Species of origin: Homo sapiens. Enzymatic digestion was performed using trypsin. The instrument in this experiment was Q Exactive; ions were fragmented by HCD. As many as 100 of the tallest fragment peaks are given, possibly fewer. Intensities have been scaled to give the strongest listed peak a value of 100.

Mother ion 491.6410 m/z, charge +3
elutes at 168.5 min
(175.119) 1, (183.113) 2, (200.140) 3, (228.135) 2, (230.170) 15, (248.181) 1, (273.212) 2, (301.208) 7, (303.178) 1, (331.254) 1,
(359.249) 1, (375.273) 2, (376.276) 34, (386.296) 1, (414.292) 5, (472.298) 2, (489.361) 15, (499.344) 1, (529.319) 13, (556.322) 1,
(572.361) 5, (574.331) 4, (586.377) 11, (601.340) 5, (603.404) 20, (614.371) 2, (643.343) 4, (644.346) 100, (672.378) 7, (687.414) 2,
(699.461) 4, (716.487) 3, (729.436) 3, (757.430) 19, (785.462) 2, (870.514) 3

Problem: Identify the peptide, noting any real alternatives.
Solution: (tmt)-ALDDILNLK(tmt)
Estimated confidence: 99%
Not ruled out: none

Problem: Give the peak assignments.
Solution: 200.140 -> internal LN-CO | 228.135 -> internal LN | 230.170 -> intact tag | 273.212 -> a1+ | 301.208 -> b1+ | 359.249 -> y1-NH3+ | 376.276 -> y1+ | 386.296 -> a2+ | 414.292 -> b2+ | 489.361 -> y2+ | 529.319 -> b3+ | 586.377 -> y3-NH3+ | 603.404 -> y3+ | 644.346 -> b4+ | 699.461 -> y4-NH3+ | 716.487 -> y4+ | 729.436 -> a5+ | 757.430 -> b5+ | 870.514 -> b6+

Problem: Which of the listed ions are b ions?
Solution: b1, b2, b3, b4, b5 and b6.

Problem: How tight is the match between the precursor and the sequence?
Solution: With a calculated m/z of 491.6411, the error comes to -0.3 ppm.

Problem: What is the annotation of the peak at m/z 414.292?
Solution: Ion b2+ is the peak at m/z 414.292: the first 2 residues (AL), charge 1+.